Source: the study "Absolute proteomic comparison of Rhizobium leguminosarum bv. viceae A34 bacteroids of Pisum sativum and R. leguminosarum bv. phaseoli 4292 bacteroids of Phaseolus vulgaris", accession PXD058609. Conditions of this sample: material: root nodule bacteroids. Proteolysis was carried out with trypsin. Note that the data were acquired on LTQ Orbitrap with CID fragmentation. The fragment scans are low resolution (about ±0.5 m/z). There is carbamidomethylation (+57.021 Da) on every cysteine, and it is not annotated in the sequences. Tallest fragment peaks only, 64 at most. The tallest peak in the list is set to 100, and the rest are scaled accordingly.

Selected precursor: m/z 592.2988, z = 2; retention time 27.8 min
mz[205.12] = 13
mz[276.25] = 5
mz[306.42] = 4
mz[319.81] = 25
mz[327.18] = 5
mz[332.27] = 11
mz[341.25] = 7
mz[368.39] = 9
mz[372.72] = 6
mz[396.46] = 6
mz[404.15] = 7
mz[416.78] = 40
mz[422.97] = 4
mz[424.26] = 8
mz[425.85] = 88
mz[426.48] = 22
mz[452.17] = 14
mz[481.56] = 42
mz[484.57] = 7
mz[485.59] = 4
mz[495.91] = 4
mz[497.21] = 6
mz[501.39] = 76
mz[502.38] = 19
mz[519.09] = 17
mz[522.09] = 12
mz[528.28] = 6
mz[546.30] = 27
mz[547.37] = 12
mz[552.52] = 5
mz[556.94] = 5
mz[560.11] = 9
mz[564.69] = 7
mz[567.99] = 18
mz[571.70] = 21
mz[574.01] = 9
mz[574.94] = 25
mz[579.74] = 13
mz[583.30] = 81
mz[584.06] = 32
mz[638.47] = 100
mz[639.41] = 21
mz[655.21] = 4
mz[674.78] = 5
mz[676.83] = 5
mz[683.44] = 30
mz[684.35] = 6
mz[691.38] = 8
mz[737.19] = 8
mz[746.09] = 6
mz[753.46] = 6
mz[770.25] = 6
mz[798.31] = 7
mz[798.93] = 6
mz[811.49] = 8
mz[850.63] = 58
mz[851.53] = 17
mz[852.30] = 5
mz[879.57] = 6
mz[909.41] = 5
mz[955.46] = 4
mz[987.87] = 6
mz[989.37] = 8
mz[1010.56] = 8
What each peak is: y2 +TR 276.25, y4 +PK 501.39, y5 +H 638.47, y5^2 319.81, y6 +D 753.46, y7 +P 850.63, y7^2 425.85, y9^2 +GE 519.09, b2 +FG 205.12, b5 +EPD 546.30, b6 +H 683.44, y6-H2O^2 368.39, y7-H2O^2 416.78, b5-H2O 528.28, parent-H2O^2 583.30, y4 isotope 502.38, b5 isotope 547.37, y5 isotope 639.41, b6 isotope 684.35, y7 isotope 851.53
Putative peptide: FGEPDHPKTR - 0.99
Elemental formula: C52H78N16O16 | Precursor error: +4.1 ppm | Share of listed intensity explained: 61% | Cleavages seen: 7 of 9 | Protein: Phosphoribosylformylglycinamidine synthase subunit PurL (purL, B5ZQU1) | Residues: 135-144 | Neutral mass: 1182.583 Da | Residues whose order the peaks leave open: P7-K8, T9-R10